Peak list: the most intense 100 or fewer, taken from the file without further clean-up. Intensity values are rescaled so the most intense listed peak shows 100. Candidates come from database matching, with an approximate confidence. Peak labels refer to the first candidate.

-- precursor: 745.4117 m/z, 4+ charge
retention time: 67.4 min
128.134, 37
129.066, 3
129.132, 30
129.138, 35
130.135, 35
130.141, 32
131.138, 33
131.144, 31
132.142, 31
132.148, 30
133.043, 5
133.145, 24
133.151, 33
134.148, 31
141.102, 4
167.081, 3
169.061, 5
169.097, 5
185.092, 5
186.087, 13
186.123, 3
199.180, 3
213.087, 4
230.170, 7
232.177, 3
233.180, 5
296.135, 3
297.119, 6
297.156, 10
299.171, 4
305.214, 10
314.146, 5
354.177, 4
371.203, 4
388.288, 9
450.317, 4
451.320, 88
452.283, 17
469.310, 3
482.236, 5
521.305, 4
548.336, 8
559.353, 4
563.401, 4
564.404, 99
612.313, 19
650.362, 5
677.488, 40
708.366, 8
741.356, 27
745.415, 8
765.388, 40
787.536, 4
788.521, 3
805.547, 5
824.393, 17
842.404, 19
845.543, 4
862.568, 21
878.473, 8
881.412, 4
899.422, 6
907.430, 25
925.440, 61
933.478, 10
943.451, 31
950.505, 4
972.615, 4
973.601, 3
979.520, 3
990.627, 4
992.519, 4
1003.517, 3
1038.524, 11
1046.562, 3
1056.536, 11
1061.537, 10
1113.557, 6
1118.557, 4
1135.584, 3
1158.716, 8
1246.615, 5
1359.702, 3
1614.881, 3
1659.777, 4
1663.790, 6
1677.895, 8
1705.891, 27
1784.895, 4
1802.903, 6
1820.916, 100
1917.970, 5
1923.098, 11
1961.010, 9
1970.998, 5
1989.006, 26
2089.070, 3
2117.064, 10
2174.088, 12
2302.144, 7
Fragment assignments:
- reporter ion, 128.134
- reporter ion, 129.132
- reporter ion, 129.138
- reporter ion, 130.135
- reporter ion, 130.141
- reporter ion, 131.138
- reporter ion, 131.144
- reporter ion, 132.142
- reporter ion, 132.148
- C(cam) immonium, 133.043
- reporter ion, 133.145
- reporter ion, 133.151
- reporter ion, 134.148
- internal PA-28, 141.102
- internal PA, 169.097
- internal DP-28, 185.092
- internal QG, 186.087
- internal DP, 213.087
- internal PAQ, 297.156
- internal GQL, 299.171
- tag ion, 305.214
- internal QGQ, 314.146
- internal PAQG, 354.177
- y1, 451.320
- b1, 452.283
- internal PAQGQ, 482.236
- internal K(tmtpro)D, 548.336
- y2, 564.404
- b2, 612.313
- internal GC(cam)K(tmtpro), 650.362
- y3, 677.488
- internal C(cam)K(tmtpro)D, 708.366
- b3, 741.356
- precursor^4+, 745.415
- internal GC(cam)K(tmtpro)D, 765.388
- y4-18, 787.536
- y4-17, 788.521
- y4, 805.547
- b4-18, 824.393
- b4, 842.404
- y5-17, 845.543
- y5, 862.568
- b5-18, 925.440
- b5, 943.451
- y6-17, 973.601
- y6, 990.627
- b6-18, 1038.524
- b6, 1056.536
- b7, 1113.557
- y8, 1158.716
- a9, 1677.895
- b9, 1705.891
- b10-18, 1802.903
- b10, 1820.916
- b11, 1917.970
- y12, 1923.098
- a12, 1961.010
- b12-18, 1970.998
- b12, 1989.006
- a13, 2089.070
- b13, 2117.064
- b14, 2174.088
- b15, 2302.144
Candidates:
1. (tmtpro)-FC(cam)ETTIGC(cam)K(tmtpro)DPAQGQLLK(tmtpro) - firm
Mods: a TMTpro tag on the N-terminus, carbamidomethylation on C2, carbamidomethylation on C8, a TMTpro tag on K9 and a TMTpro tag on K18
Monoisotopic mass: 2977.6187 Da
Precursor mass error: -0.3 ppm
Bonds covered: 16 of 17
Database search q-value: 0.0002
Taxon: Rattus norvegicus

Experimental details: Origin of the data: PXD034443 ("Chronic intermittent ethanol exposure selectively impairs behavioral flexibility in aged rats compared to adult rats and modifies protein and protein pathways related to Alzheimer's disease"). The sample comes from Rattus norvegicus. Sample details: material: hippocampus; time: aged (70 weeks old at start); tmt mix: ethanol gavage and water gavage rats; fraction: 10. Peptides were generated by digestion with trypsin. Measured on Q Exactive HF.